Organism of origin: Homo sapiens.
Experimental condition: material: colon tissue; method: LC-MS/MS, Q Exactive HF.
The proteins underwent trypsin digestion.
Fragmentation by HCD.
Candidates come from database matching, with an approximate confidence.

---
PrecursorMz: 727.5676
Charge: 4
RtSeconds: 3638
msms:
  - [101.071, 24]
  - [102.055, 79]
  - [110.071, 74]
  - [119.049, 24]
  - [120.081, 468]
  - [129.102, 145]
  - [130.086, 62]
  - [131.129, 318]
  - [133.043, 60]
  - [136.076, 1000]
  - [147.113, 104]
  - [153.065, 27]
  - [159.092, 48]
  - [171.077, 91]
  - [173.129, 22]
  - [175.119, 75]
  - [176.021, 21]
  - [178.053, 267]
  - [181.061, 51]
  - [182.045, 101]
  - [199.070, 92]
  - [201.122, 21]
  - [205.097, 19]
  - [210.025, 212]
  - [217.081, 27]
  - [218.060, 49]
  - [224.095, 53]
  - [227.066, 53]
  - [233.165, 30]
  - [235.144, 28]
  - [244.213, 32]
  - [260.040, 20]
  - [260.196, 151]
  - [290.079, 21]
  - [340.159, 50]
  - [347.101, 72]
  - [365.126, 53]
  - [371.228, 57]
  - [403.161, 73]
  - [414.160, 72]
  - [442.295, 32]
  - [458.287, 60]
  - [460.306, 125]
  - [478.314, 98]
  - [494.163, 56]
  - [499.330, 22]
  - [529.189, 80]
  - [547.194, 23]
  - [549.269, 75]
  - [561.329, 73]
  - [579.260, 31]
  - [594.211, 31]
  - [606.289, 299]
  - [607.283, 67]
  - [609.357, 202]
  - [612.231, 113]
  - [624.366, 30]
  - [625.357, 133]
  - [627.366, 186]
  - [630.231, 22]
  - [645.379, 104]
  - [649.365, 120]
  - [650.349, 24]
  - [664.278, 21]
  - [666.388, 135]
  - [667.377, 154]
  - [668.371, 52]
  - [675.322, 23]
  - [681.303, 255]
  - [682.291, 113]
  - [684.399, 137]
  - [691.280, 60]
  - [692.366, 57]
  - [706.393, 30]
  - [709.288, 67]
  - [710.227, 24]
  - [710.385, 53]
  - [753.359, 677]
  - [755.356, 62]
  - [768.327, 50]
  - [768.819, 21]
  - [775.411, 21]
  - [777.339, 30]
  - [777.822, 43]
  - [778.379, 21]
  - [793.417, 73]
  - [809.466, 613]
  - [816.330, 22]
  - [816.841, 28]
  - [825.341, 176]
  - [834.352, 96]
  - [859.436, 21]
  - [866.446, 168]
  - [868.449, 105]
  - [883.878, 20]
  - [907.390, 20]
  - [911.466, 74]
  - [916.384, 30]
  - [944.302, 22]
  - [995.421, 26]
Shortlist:
  MEDSMDMDMSPLRPQNYLFGC(cam)ELK	good, 90%
Formula: C122H191N31O41S5; Error: -0.1 ppm; Cleavages seen: 7 of 23; Organism: Homo sapiens; Precursor neutral mass: 2906.241 Da
Marked peaks:
- 147.11: y1
- 260.20: y2
- 549.27: y4
- 606.29: y5
- 753.36: y6
- 866.45: y7
- 911.47: y15^2
- 129.10: y1-18
- 130.09: y1-17
- 371.23: y3-18
- 859.44: y14-17^2
- 340.16: int(PQN)
- 347.10: int(GC(cam)E)
- 365.13: int(FGC(cam))
- 403.16: int(C(cam)EL)
- 706.39: int(PLRPQN)
- 101.07: immonium Q
- 102.06: immonium E
- 120.08: immonium F
- 133.04: immonium C(cam)
- 136.08: immonium Y